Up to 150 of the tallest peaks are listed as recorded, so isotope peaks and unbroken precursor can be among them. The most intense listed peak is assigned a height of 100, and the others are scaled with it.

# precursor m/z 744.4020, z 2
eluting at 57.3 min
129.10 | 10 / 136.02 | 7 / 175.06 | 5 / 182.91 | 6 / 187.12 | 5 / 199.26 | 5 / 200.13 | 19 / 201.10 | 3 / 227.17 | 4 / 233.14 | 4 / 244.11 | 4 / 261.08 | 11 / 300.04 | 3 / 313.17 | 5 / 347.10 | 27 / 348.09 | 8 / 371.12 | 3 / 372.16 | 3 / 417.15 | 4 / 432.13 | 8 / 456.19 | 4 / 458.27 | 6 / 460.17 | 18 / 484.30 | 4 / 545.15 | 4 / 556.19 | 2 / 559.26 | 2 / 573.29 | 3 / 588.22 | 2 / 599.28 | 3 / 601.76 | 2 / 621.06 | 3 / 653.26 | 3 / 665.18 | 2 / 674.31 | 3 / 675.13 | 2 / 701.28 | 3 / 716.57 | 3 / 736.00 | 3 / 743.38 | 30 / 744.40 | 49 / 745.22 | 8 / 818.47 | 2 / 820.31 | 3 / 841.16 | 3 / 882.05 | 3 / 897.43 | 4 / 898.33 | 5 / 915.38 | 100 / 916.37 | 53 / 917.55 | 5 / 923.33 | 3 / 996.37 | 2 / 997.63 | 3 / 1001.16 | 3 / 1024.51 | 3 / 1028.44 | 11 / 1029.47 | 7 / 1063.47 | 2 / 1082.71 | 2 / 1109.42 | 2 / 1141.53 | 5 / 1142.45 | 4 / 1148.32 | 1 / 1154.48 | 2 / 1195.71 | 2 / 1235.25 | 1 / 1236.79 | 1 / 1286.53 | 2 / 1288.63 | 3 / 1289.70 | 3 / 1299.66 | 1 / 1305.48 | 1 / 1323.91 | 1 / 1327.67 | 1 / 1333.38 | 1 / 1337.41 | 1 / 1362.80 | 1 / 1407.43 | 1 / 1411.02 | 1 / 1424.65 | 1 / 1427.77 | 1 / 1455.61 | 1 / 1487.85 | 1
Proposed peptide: AQFLIPSGSLGQNR (0.99)
Error: +0.1 ppm; Bonds covered: 8 of 13; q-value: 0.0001; Precursor neutral mass: 1486.789 Da
Peak annotations:
175.06: y1
182.91: b2-NH3
200.13: b2
347.10: b3
417.15: y3
432.13: a4
456.19: y4-H2O
458.27: y9^2+
460.17: b4
556.19: b5-NH3
573.29: b5
653.26: b6-NH3
674.31: y6
818.47: y8
897.43: y9-H2O
898.33: y9-NH3
915.38: y9
916.37: y9 13C
1028.44: y10
1029.47: y10 13C
1141.53: y11
1142.45: y11 13C
1288.63: y12

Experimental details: The sample under study is from Xenopus laevis. Recorded for this sample: material: egg extract; extract: biotinylated H3.3 N-terminal tail peptide pull-down, streptavidin beads. The digestion used trypsin. Mass spectrometer: Orbitrap Fusion. Fragmentation method: HCD. Low-resolution MS/MS; allow 0.5 m/z on fragment masses.